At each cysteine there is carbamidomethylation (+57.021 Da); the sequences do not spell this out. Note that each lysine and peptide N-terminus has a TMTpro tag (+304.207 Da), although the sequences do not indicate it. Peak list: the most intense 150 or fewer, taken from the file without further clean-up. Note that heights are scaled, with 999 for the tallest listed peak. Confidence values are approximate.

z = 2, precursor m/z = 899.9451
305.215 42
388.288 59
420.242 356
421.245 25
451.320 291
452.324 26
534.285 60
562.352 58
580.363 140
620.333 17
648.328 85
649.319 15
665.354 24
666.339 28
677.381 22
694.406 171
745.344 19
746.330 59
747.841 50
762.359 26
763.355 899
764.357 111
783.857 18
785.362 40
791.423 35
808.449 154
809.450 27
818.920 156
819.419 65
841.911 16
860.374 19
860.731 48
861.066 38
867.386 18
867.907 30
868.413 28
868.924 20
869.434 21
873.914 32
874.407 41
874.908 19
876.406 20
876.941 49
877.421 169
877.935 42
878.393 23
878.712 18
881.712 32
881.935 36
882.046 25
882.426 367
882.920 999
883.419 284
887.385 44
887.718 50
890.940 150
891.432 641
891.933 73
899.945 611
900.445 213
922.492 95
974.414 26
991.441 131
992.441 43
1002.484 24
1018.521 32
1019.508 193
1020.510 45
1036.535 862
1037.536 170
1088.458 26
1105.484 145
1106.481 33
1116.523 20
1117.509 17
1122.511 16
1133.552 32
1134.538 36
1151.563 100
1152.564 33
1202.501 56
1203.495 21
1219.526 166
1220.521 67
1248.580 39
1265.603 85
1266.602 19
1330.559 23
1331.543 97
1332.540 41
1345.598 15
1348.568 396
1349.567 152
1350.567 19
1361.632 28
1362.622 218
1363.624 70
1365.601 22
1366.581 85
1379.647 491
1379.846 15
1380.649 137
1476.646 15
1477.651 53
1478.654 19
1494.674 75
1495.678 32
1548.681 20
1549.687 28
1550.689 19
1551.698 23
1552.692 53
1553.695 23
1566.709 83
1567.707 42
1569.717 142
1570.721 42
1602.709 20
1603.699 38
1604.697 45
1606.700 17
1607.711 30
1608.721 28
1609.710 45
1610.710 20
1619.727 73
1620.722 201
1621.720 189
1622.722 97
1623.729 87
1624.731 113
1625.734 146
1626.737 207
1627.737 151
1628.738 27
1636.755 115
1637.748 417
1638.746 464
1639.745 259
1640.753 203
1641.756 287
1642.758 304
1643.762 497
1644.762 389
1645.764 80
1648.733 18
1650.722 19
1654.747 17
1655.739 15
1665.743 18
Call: DNNDNNNNEK
Conf.: almost certain, 99%
Close rivals: nothing close
Chemical formula: C59[13C]14H117N19[15N]4O29
Theoretical neutral mass: 1797.8739 Da
Share of listed intensity explained: 50%
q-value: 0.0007
From protein: Rhoptry associated adhesin (PF3D7_1012200, Q8IJS3)
Position in protein: 77-86
Species: Plasmodium falciparum
Observed mass: 1797.876 Da
Residues the ladder does not order: none
Marked peaks:
305.215,intact tag
420.242,b1
421.245,b1 isotope
451.320,y1
452.324,y1 isotope
534.285,b2
562.352,y2-H2O
580.363,y2
620.333,a3
648.328,b3
677.381,y3-NH3
694.406,y3
745.344,b4-H2O
746.330,b4-NH3
763.355,b4
764.357,b4 isotope
791.423,y4-NH3
808.449,y4
809.450,y4 isotope
860.374,b5-NH3
890.940,precursor-H2O++
891.432,precursor-NH3++
891.933,precursor-NH3++ isotope
899.945,precursor++
900.445,precursor++ isotope
922.492,y5
974.414,b6-NH3
991.441,b6
992.441,b6 isotope
1018.521,y6-H2O
1019.508,y6-NH3
1020.510,y6-NH3 isotope
1036.535,y6
1037.536,y6 isotope
1088.458,b7-NH3
1105.484,b7
1106.481,b7 isotope
1133.552,y7-H2O
1134.538,y7-NH3
1151.563,y7
1152.564,y7 isotope
1202.501,b8-NH3
1203.495,b8-NH3 isotope
1219.526,b8
1220.521,b8 isotope
1248.580,y8-NH3
1265.603,y8
1266.602,y8 isotope
1330.559,b9-H2O
1331.543,b9-NH3
1332.540,b9-NH3 isotope
1348.568,b9
1349.567,b9 isotope
1350.567,b9 2nd isotope
1361.632,y9-H2O
1362.622,y9-NH3
1363.624,y9-NH3 isotope
1379.647,y9
1380.649,y9 isotope

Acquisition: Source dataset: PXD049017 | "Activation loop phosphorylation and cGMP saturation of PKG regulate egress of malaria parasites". Organism: Plasmodium falciparum 3D7. Recorded for this sample: strain: 3D7; material: schizonts; treatment: compound 2 for 2 h then washout for 15 min; extract: phosphopeptides (SMOAC TiO2 and Fe-NTA), high pH reversed-phase fraction; tmt mix: PKG-GFP control, pkg T695A and pkg T695E lines (rapamycin treated), 3 biological x 2 technical replicates; fraction: 4. Enzyme: trypsin. Instrument and fragmentation method: Orbitrap Eclipse, CID.